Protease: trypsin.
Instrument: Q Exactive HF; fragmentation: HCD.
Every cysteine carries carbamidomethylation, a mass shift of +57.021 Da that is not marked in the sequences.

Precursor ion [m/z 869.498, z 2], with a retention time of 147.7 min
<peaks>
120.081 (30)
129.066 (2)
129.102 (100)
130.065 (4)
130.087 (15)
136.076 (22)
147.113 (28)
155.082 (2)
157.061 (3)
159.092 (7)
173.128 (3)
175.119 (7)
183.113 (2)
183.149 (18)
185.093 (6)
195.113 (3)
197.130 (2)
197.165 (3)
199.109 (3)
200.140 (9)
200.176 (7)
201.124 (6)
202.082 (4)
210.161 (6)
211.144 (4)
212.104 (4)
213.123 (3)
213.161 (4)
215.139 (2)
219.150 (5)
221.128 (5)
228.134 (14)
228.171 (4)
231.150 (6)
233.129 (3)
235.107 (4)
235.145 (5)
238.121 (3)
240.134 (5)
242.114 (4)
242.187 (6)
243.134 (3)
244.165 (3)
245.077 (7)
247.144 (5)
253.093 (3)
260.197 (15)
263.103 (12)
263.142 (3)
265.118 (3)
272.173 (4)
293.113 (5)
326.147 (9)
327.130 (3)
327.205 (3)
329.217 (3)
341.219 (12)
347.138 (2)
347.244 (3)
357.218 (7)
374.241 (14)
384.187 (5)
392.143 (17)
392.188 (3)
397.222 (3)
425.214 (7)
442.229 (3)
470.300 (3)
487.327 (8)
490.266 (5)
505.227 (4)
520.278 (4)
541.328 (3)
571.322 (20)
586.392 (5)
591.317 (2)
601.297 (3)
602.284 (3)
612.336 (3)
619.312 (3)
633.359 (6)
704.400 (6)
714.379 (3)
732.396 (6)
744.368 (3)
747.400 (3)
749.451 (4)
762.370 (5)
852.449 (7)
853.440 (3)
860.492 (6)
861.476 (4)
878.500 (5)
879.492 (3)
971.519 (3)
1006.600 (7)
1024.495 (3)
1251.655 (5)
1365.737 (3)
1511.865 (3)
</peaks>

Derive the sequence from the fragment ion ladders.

The precursor, m/z 869.498 with charge state 2+, has neutral mass 1736.981 Da.

From the C-terminus, the y series, with water plus one proton (19.018) as its origin:
y1 147.113: +128.095 = K
y2 260.197: +113.084 = L/I
y3 374.241: +114.044 = N
y4 487.327: +113.086 = L/I
y5 586.392: +99.065 = V
y6 749.451: +163.059 = Y
y7 878.500: +129.049 = E
y8 1006.600: +128.100 = K
Interval from the last y ion to the full peptide (MH+): 731.39 = a gap that this step does not resolve

b ions: N-terminus first, starting mass one proton (1.007):
b2 228.171: +227.164 = maybe K + V; order not shown
b4 490.266: +262.095 = maybe D + F, or M + M; order not shown
b5 619.312: +129.046 = E
b6 732.396: +113.084 = L/I
b7 860.492: +128.096 = K
b? 1251.655: +391.163 = a gap that this step does not resolve

Result: [227.164 Da][262.095 Da]ELKEYVLNLK, incomplete where a mass is shown. L stands for leucine or isoleucine, which have the same mass.

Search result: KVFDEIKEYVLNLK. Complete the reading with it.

The gap of 227.164 is KV, calculated 227.163.
The gap of 262.095 is FD, calculated 262.095.
Peptide mass: 1736.971 Da (calculated).

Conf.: very strong
Annotation: immonium F (120.081), y1-H2O (129.102), y1-NH3 (130.087), immonium Y (136.076), y1 (147.113), a2 (200.176), b2-H2O (210.161), b2-NH3 (211.144), b2 (228.171), y2-H2O (242.187), y2 (260.197), int(VLN) (327.205), int(LNL) (341.219), a3 (347.244), y3-NH3 (357.218), y3 (374.241), int(FDE) (392.143), y4-NH3 (470.300), y4 (487.327), b4 (490.266), int(FDEI) (505.227), int(KEYV) (520.278), y5 (586.392), a5 (591.317), b5-H2O (601.297), b5-NH3 (602.284), b5 (619.312), a6 (704.400), b6-H2O (714.379), b6 (732.396), y12-NH3(2+) (747.400), y6 (749.451), b7 (860.492), y7-NH3 (861.476), y7 (878.500), b8-H2O (971.519), y8 (1006.600), b10 (1251.655)